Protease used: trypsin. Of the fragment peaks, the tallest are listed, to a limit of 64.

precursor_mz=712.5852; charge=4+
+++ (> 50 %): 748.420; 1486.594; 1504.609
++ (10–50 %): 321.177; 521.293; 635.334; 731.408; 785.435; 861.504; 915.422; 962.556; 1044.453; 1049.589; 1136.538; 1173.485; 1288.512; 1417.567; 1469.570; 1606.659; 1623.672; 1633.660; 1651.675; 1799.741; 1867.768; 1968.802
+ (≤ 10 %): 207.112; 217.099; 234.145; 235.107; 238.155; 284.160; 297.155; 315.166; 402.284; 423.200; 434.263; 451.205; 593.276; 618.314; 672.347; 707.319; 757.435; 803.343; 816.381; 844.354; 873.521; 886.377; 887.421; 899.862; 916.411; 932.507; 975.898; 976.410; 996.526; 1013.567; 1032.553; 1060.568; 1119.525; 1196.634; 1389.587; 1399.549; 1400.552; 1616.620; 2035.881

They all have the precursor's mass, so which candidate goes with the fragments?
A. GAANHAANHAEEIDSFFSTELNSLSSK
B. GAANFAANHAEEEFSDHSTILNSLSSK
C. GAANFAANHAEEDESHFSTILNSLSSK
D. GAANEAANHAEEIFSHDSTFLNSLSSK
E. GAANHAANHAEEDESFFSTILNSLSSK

Answer: E (GAANHAANHAEEDESFFSTILNSLSSK).

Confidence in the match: confident, 99%
Fragment assignments:
1486.594  b15-H2O
748.420  y7
1504.609  b15
635.334  y6
1633.660  b16-H2O
1417.567  b14
1651.675  b16
1288.512  b13
861.504  y8
321.177  y3
1049.589  y10
1867.768  b18-H2O
1623.672  a16
1173.485  b12
1044.453  b11
962.556  y9
1968.802  b19-H2O
521.293  y5
915.422  b10
731.408  y7-NH3
234.145  y2
315.166  internal-LNS
434.263  y4
1389.587  a14
1196.634  y11
618.314  y6-NH3
1400.552  b14-NH3
899.862  b17^2
707.319  b8
1032.553  y10-NH3
1399.549  b14-H2O
451.205  b5
217.099  b5-H2O^2
1119.525  y20-NH3^2
235.107  internal-SF
887.421  a10
207.112  internal-SF-CO
593.276  b7
297.155  internal-LNS-H2O